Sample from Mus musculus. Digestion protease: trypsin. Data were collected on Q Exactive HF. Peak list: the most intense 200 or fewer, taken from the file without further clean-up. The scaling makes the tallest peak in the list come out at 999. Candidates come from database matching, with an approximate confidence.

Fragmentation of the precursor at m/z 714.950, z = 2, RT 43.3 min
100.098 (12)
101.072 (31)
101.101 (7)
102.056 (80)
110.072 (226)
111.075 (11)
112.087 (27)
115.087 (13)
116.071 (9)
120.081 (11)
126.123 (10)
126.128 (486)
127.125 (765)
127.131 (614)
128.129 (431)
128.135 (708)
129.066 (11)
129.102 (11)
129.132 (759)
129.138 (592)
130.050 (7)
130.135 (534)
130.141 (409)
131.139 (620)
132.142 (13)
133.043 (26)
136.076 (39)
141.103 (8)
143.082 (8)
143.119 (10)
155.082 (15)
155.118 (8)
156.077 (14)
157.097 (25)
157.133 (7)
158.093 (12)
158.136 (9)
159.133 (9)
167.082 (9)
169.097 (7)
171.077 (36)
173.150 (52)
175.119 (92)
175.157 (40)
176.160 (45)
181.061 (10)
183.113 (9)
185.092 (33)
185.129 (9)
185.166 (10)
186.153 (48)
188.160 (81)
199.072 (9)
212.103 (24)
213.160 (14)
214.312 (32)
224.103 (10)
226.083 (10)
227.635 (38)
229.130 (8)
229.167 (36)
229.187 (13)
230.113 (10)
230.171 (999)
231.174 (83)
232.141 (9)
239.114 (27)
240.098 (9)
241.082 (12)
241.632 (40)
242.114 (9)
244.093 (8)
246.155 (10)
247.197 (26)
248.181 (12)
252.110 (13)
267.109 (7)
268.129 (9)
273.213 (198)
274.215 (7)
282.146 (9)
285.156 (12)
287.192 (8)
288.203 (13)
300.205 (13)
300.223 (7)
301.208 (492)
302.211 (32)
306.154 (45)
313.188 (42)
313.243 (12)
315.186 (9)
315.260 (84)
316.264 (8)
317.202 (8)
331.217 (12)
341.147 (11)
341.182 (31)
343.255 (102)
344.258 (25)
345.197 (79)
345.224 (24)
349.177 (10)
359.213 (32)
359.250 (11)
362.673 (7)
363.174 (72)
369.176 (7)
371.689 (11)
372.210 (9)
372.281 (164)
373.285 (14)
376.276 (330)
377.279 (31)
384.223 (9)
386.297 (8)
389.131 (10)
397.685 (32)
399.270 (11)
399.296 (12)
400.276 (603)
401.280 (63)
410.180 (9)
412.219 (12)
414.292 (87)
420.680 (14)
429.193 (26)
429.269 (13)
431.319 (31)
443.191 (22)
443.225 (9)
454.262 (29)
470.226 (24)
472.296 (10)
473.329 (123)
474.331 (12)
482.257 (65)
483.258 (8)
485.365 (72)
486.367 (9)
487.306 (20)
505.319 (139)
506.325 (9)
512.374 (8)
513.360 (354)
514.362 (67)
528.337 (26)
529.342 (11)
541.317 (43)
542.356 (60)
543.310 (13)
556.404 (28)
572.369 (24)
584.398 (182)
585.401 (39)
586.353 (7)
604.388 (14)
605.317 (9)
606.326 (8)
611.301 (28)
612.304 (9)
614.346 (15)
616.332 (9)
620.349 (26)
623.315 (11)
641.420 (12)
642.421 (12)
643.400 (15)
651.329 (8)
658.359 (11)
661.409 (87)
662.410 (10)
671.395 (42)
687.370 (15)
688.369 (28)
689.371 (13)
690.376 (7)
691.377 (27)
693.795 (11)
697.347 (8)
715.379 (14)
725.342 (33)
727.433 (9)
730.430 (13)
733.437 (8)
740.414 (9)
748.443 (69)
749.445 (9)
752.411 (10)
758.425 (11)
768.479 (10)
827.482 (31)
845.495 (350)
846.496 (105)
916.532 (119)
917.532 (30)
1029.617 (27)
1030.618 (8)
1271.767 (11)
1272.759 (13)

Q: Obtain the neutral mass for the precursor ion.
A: That works out to 1427.885 Da: (m/z − 1.00728) × 2.

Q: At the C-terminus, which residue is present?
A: Lysine, symbol K.

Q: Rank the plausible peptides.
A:
1. (tmt)-AVIAPSGVEK(tmt) | 99%

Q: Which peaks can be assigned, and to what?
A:
376.276 y1
505.319 y2
604.388 y3
661.409 y4
748.443 y5
845.495 y6
916.532 y7
1029.617 y8
301.208 b1
400.276 b2
513.360 b3
584.398 b4
768.479 b6
359.250 y1-17
487.306 y2-18
643.400 y4-18
730.430 y5-18
827.482 y6-18
273.213 a1
372.281 a2
485.365 a3
556.404 a4
129.102 internal GV-28
141.103 internal AP-28
157.097 internal GV
157.133 internal IA-28
167.082 internal PS-18
169.097 internal AP
185.092 internal PS
185.129 internal IA
185.166 internal VI-28
213.160 internal VI
224.103 internal PSG-18
242.114 internal PSG
341.182 internal PSGV
470.226 internal PSGVE
102.056 imm. E
230.171 whole tag
126.123 reporter
126.128 reporter
127.125 reporter
127.131 reporter
128.129 reporter
128.135 reporter
129.132 reporter
129.138 reporter
130.135 reporter
130.141 reporter
131.139 reporter
132.142 reporter iso1
231.174 whole tag iso1
274.215 a1 iso1
302.211 b1 iso1
373.285 a2 iso1
377.279 y1 iso1
401.280 b2 iso1
486.367 a3 iso1
506.325 y2 iso1
514.362 b3 iso1
585.401 b4 iso1
662.410 y4 iso1
749.445 y5 iso1
846.496 y6 iso1
917.532 y7 iso1
1030.618 y8 iso1

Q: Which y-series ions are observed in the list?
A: y1, y2, y3, y4, y5, y6, y7 and y8.